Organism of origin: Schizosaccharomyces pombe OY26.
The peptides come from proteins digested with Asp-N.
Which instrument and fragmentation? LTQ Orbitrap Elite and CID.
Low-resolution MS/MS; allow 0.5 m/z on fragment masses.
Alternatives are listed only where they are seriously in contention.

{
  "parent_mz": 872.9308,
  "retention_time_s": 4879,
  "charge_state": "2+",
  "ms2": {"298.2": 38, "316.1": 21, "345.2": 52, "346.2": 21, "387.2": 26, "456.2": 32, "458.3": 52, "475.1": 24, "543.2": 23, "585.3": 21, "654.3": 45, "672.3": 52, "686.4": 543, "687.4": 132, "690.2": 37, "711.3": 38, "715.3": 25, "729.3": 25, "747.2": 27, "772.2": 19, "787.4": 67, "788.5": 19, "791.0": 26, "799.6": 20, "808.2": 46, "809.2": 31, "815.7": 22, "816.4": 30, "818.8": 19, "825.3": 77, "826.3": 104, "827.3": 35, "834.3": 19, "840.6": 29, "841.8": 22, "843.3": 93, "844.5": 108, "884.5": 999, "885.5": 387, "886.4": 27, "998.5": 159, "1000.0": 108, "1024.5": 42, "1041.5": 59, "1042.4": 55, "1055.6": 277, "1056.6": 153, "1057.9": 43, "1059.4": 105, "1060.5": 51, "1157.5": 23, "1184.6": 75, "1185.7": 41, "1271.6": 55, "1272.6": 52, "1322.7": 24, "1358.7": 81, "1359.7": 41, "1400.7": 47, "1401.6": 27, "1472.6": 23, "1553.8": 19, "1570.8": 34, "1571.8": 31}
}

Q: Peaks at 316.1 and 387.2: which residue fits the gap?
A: Gap: 71.1 | Match: alanine (A) | Residue mass: 71.0

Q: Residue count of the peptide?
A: Length: 17 residues.

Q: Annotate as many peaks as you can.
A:
y8	884.5
y6	686.4
y8 isotope	885.5
y10	1055.6
y9	998.5
y10 isotope	1056.6
y6 isotope	687.4
b11	1059.4
b9-H2O	843.3
y13	1358.7
y11	1184.6
y7	787.4
b11-H2O	1041.5
y12	1271.6
y3	345.2
y12 isotope	1272.6
b7-H2O	672.3
y4	458.3
b11 isotope	1060.5
b14	1400.7
y11 isotope	1185.7
y13 isotope	1359.7
b3-H2O	298.2
b7	690.2
b16	1570.8
b5-H2O	456.2
b16 isotope	1571.8
b14 isotope	1401.6
b8	747.2
b4	387.2
b8-H2O	729.3
b6-H2O	543.2
b3	316.1
b16-NH3	1553.8
y7 isotope	788.5

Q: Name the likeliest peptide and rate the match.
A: DSLASSEGNPTPMLAVR 99%

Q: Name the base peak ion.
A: m/z 884.5 corresponds to y8, i.e. the last 8 residues (PTPMLAVR), charge 1+.

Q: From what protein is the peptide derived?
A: Fatty acid synthase subunit beta (fas1, Q9UUG0), residues 322 to 338.

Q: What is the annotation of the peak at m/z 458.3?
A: You are looking at y4 at m/z 458.3, which corresponds to the last 4 residues (LAVR), charge 1+.

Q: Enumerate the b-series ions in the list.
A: b3, b4, b7, b8, b11, b14 and b16.